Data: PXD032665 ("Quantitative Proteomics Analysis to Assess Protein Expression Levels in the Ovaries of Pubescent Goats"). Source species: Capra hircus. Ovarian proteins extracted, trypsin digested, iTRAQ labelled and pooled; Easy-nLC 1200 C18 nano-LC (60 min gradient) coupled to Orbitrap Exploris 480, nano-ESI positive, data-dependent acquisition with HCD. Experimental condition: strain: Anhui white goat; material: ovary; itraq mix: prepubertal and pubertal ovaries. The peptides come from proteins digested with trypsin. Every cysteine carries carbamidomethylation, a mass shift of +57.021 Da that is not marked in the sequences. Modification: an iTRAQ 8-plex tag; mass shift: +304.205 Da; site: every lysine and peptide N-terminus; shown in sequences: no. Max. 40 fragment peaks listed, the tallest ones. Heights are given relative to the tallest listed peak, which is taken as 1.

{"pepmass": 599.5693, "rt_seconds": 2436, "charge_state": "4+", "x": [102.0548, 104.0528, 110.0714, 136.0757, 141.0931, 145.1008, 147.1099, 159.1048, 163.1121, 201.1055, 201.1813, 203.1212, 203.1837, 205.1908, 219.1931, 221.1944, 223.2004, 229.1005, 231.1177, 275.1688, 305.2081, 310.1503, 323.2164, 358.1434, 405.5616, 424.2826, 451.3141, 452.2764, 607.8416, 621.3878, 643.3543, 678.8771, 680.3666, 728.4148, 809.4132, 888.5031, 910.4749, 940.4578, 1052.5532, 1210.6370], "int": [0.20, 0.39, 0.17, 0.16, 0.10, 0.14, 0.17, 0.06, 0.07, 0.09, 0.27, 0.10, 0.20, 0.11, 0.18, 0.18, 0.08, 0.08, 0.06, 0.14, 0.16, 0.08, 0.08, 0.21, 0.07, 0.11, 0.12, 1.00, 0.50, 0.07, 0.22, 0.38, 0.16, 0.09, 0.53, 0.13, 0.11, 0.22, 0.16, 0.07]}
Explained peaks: 451.31 is y1 +K; 621.39 is y3 +P[Oxidation]G; 888.50 is y6 +P[Oxidation]GP; 607.84 is y9^2+ +P[Oxidation]GR; 405.56 is y9^3+; 643.35 is y10^2+ +A; 678.88 is y11^2+ +A; 728.41 is y12^2+ +V; 452.28 is b1 +F; 680.37 is b3 +PM; 809.41 is b4 +E; 940.46 is b5 +M; 424.28 is a1; 201.11 is internal PM-CO; 229.10 is internal PM; 358.14 is internal PME; 102.05 is immonium E; 104.05 is immonium M; 305.21 is whole tag
Proposed sequence: FPMEMVAAP[Oxidation]GRP[Oxidation]GPP[Oxidation]GK (moderate)